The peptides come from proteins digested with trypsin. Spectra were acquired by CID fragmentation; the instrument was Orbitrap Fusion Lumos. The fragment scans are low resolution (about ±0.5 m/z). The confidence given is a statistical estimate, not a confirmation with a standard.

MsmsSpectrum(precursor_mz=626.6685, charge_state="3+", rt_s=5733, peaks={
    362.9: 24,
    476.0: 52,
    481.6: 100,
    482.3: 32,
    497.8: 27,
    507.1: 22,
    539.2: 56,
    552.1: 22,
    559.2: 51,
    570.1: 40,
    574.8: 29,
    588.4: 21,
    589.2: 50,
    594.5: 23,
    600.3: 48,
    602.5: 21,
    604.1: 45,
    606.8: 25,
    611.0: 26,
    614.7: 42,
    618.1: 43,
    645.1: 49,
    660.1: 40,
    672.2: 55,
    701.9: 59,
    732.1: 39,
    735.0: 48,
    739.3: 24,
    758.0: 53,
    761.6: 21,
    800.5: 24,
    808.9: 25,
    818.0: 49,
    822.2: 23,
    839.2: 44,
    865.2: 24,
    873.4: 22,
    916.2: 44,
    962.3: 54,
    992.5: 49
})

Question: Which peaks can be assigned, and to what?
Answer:
y3 +TDK	362.9
y4 +I	476.0
y5 +L	589.2
y8 +PYI	962.3
y8 2+	481.6
y9 2+ +D	539.2
y10 2+ +E	604.1
y11 2+ +L	660.1
b5	559.2
b6 +L	672.2
b8 +ED	916.2
b9 2+ +P	507.1
b10 2+ +Y	588.4
b11 2+ +I	645.1
b12 2+ +L	701.9
b13 2+ +I	758.0
b14 2+ +T	808.9

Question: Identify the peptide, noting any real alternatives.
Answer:
#1 KMEAVLEDPYILITDK, probability 99%

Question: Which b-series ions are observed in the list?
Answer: b5, b6, b8, b9, b10, b11, b12, b13 and b14.

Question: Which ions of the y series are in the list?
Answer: y3, y4, y5, y8, y9, y10 and y11.